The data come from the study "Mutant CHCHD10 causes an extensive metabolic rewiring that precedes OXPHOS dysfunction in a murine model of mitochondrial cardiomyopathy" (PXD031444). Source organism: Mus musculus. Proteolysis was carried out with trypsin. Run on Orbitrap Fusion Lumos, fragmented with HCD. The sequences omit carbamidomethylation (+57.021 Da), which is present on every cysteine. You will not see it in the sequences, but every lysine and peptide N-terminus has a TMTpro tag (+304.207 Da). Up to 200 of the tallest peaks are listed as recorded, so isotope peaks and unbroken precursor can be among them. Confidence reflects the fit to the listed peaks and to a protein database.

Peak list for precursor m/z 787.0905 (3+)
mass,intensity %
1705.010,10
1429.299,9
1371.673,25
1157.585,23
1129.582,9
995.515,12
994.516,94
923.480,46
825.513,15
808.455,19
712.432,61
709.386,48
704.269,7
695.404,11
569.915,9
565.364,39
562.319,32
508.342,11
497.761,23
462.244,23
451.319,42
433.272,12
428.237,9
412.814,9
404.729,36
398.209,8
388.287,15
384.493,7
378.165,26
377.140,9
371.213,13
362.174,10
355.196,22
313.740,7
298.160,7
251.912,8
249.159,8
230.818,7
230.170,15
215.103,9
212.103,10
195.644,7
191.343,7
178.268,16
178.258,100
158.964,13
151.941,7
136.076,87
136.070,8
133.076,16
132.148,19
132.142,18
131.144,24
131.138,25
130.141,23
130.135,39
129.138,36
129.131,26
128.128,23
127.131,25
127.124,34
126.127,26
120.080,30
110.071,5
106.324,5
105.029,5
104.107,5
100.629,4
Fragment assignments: 451.319: y1 +K | 565.364: y2 +N | 712.432: y3 +F | 825.513: y4 +I | 433.272: b1 +Q | 562.319: b2 +E | 709.386: b3 +F | 808.455: b4 +V | 923.480: b5 +D | 994.516: b6 +A | 1157.585: b7 +Y | 1371.673: b9 +VD | 695.404: y3-NH3 | 1129.582: a7 | 215.103: int(VD) | 362.174: int(FVD) | 378.165: int(YVD) | 120.080: imm. F | 136.076: imm. Y | 126.127: reporter | 127.124: reporter | 127.131: reporter | 128.128: reporter | 129.131: reporter | 129.138: reporter | 130.135: reporter | 130.141: reporter | 131.138: reporter | 131.144: reporter | 132.142: reporter | 132.148: reporter | 995.515: b6 13C
Call: QEFVDAYVDYIFNK
Probability: 0.99
Modified residues: only the fixed ones
Theoretical neutral mass: 2358.2393 Da
Matched intensity: 67%
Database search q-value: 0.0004
Source protein: Probable E3 ubiquitin-protein ligase HERC4 (Herc4, Q6PAV2)
Position in protein: 894-907
Protein's organism: Mus musculus
Stretches of unproven order: V8-D9